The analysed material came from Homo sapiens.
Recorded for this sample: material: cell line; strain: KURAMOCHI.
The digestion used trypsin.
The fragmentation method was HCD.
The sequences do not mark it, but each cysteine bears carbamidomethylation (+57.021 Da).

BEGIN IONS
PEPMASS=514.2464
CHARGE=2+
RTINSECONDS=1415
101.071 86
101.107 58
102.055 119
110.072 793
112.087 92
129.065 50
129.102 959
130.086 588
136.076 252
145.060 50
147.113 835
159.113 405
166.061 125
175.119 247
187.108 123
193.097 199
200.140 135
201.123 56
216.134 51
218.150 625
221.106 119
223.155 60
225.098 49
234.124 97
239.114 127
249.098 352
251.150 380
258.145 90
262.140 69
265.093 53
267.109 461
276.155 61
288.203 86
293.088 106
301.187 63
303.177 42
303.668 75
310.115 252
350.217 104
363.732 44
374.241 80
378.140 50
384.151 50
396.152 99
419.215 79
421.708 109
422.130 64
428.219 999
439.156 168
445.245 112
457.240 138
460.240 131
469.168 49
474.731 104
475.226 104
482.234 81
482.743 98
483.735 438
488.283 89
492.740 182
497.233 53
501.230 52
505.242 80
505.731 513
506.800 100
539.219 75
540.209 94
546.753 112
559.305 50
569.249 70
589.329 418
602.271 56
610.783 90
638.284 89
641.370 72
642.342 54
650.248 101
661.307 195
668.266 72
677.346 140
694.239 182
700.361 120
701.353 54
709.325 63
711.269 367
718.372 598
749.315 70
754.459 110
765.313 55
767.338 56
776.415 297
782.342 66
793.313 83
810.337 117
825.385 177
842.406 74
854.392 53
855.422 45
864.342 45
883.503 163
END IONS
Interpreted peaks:
147.11	y(1) +K
218.15	y(2) +A
374.24	y(4) +GV
488.28	y(5) +N
589.33	y(6) +T
718.37	y(7) +E
428.22	y(8)²⁺ +H
310.12	b(2) +(carb)-EH
439.16	b(3) +E
540.21	b(4) +T
711.27	b(6) +NG
810.34	b(7) +V
129.10	y(1)-H2O
130.09	y(1)-NH3
200.14	y(2)-H2O
201.12	y(2)-NH3
700.36	y(7)-H2O
701.35	y(7)-NH3
419.22	y(8)-H2O²⁺
694.24	b(6)-NH3
793.31	b(7)-NH3
864.34	b(8)-NH3
145.06	a(1)
782.34	a(7)
505.24	precursor-H2O²⁺
505.73	precursor-NH3²⁺
239.11	int. HE-CO
249.10	int. HE-H2O
267.11	int. HE
101.11	K immonium
102.06	E immonium
110.07	H immonium
Candidates, best first:
1. (carb)-EHETNGVAK (99%)
Modified residues: carbamylation on the N-terminus | Precursor error: +5.1 ppm | Bonds covered: 8 of 8 | Precursor neutral mass: 1026.478 Da | Stretches of unproven order: none